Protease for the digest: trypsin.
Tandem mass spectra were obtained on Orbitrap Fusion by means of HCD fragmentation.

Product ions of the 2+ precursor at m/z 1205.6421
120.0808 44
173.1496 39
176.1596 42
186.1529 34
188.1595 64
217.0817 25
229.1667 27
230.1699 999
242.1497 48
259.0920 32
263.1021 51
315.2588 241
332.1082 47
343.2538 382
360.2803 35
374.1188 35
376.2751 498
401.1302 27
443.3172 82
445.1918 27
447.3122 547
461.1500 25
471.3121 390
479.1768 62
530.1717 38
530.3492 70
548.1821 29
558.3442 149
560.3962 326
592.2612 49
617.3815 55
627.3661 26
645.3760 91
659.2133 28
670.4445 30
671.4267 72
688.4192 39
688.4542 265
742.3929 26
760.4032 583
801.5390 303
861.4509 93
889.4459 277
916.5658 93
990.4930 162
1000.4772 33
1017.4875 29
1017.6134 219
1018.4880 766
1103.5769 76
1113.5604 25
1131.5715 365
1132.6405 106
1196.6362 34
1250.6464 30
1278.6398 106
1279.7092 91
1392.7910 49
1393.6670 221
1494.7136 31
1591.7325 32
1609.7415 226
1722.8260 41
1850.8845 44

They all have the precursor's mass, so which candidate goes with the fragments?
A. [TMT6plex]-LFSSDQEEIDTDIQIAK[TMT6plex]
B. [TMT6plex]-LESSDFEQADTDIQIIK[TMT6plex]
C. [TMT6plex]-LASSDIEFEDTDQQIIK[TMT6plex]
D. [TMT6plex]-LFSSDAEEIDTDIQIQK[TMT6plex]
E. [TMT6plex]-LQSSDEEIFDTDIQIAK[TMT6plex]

E. Ion matches (b and y): 15 for A, 2 for B, 2 for C, 2 for D and 24 for E.

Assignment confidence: 0.99
Assignments: 376.2751: y1; 447.3122: y2; 560.3962: y3; 688.4542: y4; 801.5390: y5; 916.5658: y6; 1017.6134: y7; 1132.6405: y8; 1279.7092: y9; 1392.7910: y10; 343.2538: b1; 471.3121: b2; 558.3442: b3; 645.3760: b4; 760.4032: b5; 889.4459: b6; 1018.4880: b7; 1131.5715: b8; 1278.6398: b9; 1393.6670: b10; 1494.7136: b11; 1609.7415: b12; 1722.8260: b13; 1850.8845: b14; 670.4445: y4-H2O; 671.4267: y4-NH3; 627.3661: b4-H2O; 742.3929: b5-H2O; 1000.4772: b7-H2O; 1113.5604: b8-H2O; 1591.7325: b12-H2O; 315.2588: a1; 443.3172: a2; 530.3492: a3; 617.3815: a4; 861.4509: a6; 990.4930: a7; 1103.5769: a8; 1250.6464: a9; 1196.6362: p-H2O^2; 217.0817: int DT; 242.1497: int IQ; 259.0920: int EE; 263.1021: int FD; 332.1082: int SDE; 374.1188: int DEE; 445.1918: int DTDI; 461.1500: int SDEE; 479.1768: int FDTD; 120.0808: imm F; 230.1699: tag ion